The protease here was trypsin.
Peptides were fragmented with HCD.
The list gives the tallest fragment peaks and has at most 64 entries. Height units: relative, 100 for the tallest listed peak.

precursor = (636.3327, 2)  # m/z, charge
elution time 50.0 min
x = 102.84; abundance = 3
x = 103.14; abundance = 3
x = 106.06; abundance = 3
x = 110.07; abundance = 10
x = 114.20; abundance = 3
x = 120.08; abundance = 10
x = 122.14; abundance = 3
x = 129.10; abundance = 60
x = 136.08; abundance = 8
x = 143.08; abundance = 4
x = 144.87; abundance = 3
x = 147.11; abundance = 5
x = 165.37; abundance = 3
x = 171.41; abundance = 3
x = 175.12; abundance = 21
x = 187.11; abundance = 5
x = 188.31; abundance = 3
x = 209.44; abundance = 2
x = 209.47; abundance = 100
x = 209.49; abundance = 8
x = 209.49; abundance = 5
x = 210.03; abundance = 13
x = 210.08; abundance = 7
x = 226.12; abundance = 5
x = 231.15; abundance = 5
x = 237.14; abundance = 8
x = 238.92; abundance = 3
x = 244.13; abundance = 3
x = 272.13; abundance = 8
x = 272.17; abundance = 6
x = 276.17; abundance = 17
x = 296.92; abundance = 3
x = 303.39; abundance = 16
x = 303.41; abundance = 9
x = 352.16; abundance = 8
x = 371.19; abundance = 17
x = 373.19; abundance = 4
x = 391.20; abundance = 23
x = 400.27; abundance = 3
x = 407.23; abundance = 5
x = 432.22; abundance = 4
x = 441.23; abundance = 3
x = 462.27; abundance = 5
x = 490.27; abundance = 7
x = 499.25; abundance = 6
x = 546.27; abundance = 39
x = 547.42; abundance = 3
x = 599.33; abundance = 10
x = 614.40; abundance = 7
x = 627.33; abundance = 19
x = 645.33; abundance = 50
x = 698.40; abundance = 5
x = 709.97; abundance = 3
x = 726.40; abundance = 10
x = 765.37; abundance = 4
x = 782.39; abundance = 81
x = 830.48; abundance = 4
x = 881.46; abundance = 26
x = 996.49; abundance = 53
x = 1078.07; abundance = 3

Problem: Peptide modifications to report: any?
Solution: Negative.

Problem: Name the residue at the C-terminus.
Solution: Arginine (R).

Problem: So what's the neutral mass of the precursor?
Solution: 1270.651 Da, found by subtracting 1.00728 from the m/z and multiplying the difference by 2.

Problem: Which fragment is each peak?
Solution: 175.12 y1 +R | 432.22 y4 +GAE | 546.27 y5 +N | 645.33 y6 +V | 782.39 y7 +H | 881.46 y8 +V | 441.23 y8 2+ | 996.49 y9 +D | 276.17 b2 +FK | 391.20 b3 +D | 490.27 b4 +V | 627.33 b5 +H | 726.40 b6 +V | 765.37 y7-NH3 | 373.19 b3-H2O | 462.27 a4 | 599.33 a5 | 698.40 a6 | 237.14 int VH | 244.13 int KD | 352.16 int DVH | 110.07 H immonium | 120.08 F immonium

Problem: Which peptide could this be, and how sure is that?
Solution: FKDVHVNGAER 0.99